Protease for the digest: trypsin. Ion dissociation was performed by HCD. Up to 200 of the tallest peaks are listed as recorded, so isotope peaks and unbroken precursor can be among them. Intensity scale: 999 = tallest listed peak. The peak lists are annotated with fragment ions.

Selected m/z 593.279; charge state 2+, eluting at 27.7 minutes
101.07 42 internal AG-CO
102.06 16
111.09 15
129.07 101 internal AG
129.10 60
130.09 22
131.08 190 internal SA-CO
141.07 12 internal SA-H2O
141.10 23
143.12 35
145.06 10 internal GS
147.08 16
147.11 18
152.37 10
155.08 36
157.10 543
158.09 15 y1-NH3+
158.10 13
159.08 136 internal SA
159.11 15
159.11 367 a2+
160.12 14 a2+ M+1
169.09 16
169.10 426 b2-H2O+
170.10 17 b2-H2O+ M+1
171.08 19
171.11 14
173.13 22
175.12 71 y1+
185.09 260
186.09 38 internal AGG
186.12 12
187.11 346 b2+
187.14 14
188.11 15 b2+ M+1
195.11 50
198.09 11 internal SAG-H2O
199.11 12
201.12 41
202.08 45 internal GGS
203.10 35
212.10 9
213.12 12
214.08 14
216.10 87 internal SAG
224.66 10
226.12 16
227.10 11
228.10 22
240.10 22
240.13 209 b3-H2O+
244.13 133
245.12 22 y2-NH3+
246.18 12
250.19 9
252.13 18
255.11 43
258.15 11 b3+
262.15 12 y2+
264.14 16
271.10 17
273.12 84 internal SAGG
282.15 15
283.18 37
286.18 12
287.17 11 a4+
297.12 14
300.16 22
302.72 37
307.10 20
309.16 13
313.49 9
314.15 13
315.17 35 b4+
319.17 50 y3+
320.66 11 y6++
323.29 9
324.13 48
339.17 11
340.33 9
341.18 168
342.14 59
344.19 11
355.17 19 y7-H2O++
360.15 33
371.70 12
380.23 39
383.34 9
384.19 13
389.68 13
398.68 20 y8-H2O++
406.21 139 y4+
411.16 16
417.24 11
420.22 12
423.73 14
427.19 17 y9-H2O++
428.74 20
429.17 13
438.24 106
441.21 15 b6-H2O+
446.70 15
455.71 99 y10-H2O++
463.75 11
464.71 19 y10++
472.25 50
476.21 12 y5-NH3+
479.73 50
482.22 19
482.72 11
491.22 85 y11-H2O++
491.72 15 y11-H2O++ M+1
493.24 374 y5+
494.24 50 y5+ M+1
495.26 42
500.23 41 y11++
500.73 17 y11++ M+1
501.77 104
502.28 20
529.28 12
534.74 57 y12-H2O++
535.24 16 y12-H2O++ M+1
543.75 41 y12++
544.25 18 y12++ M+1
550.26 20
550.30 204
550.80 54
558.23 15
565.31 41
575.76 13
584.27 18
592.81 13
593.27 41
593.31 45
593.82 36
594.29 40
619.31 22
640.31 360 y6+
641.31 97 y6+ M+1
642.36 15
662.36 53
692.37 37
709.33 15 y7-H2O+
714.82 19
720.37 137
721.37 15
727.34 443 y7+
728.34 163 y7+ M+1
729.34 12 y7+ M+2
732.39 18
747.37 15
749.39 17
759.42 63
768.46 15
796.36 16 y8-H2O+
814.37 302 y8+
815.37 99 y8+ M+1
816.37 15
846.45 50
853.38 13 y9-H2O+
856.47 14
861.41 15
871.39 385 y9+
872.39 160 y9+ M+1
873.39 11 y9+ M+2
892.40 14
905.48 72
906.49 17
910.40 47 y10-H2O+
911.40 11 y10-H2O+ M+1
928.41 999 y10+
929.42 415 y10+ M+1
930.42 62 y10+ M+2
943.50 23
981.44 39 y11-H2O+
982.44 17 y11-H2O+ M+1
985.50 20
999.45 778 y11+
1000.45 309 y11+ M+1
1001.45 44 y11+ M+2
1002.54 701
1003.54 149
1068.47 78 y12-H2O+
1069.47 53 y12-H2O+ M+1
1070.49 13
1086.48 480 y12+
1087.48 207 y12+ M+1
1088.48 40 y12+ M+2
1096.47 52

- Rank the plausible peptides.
  VSAGGSSFSSGSR
Confidence: 99%